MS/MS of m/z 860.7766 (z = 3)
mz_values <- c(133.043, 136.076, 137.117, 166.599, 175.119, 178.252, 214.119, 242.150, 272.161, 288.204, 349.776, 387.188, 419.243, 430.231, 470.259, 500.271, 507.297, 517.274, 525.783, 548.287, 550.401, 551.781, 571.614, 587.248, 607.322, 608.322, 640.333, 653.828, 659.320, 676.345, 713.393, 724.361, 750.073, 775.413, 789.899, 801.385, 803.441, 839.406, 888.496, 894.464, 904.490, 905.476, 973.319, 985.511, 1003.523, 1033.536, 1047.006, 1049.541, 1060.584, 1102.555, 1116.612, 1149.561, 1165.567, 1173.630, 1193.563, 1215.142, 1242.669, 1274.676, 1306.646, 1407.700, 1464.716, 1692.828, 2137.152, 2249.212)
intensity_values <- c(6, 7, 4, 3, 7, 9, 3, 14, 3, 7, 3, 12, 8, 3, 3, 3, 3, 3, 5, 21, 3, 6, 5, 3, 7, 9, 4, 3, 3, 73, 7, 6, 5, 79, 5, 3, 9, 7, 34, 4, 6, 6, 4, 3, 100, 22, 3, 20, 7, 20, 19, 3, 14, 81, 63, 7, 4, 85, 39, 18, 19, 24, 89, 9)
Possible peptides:
- LQVEHPVTEC[+57.0215]ITGLDLVQEMIR	99%
Formula: C111H186N30O36S2
Cleavages seen: 18 of 21
Fragment ions: immonium C(cam) at 133.043 | y1 at 175.119 | b2 at 242.150 | internal-ITG at 272.161 | y2 at 288.204 | internal-TGLD at 387.188 | y3 at 419.243 | b4 at 470.259 | b9^2 at 517.274 | y4 at 548.287 | internal-PVTEC[+57.0215] at 587.248 | b5 at 607.322 | b11^2 at 653.828 | y5-NH3 at 659.320 | y5 at 676.345 | y6 at 775.413 | b7 at 803.441 | y7 at 888.496 | b8 at 904.490 | y8-H2O at 985.511 | y8 at 1003.523 | b9 at 1033.536 | y9 at 1116.612 | a10 at 1165.567 | y10 at 1173.630 | b10 at 1193.563 | y11 at 1274.676 | b11 at 1306.646 | b12 at 1407.700 | b13 at 1464.716 | b15 at 1692.828

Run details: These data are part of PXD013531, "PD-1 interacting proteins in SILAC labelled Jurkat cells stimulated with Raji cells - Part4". The sample under study is from Homo sapiens. Conditions of this sample: strain: Jurkat T cells with heavy-labelled Raji B cells; material: PD-1-OST affinity-purified complexes from cell lysate; extract: Strep-Tactin affinity purification. Protease for the digest: trypsin. The instrument was Orbitrap Fusion Lumos. Note that fragments of known charge are reported as if singly charged.